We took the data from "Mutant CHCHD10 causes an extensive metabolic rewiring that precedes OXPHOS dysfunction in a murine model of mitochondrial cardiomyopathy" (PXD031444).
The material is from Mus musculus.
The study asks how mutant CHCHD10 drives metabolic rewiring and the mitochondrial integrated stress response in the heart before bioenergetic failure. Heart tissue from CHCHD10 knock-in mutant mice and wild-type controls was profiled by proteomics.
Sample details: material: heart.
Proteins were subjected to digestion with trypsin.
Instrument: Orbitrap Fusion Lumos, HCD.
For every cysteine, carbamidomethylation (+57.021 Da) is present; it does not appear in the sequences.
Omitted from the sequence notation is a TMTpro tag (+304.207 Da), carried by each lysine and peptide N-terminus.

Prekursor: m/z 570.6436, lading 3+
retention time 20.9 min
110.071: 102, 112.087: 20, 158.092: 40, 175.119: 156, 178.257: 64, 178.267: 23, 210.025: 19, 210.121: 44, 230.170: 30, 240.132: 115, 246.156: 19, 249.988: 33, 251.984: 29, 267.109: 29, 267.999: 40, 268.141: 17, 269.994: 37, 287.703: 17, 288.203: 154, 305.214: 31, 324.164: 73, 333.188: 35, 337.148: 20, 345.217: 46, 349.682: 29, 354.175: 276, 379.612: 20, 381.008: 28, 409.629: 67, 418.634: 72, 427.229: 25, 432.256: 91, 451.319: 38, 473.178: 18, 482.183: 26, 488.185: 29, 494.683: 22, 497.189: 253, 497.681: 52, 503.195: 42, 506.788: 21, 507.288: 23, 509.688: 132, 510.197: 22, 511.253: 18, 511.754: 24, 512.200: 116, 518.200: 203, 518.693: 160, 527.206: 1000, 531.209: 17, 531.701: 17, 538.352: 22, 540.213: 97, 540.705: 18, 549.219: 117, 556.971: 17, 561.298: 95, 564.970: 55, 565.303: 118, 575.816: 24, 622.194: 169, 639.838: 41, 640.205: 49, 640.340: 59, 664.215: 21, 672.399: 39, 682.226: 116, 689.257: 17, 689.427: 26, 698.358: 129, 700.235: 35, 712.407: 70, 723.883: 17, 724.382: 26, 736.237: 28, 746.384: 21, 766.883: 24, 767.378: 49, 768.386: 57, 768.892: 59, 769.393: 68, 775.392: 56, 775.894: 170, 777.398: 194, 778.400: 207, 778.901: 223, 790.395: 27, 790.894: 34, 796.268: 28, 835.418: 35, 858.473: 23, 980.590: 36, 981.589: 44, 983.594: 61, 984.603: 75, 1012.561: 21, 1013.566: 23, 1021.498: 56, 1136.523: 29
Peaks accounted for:
- 175.119: y1
- 698.358: y6
- 110.071: imm. H
- 561.298: y5
- 432.256: y4
- 640.340: b7++ isotope
- 1021.498: y8
- 564.970: parent-NH3+++
- 345.217: b3++
- 639.838: b7++
- 158.092: y1-NH3
- 672.399: b3-NH3
- 835.418: y7
- 333.188: y3
- 305.214: intact tag
- 1136.523: y9
- 349.682: y6++
- 724.382: b9-H2O++ isotope
- 689.427: b3
- 507.288: b5++ isotope
- 1013.566: b5 isotope
- 858.473: b4-NH3
- 1012.561: b5
- 506.788: b5++
- 112.087: imm. R-NH3
- 246.156: y2
- 511.253: y8++
- 723.883: b9-H2O++
- 287.703: b2++
Peptide matches:
1) LRDWHHEVSAR	near certain, 99%
Mods: only the fixed ones | Mass error: +0.4 ppm | Share of listed intensity explained: 19% | Backbone bonds with an ion: 9 of 10 | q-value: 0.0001 | Order not fixed by the main ion series: L1-R2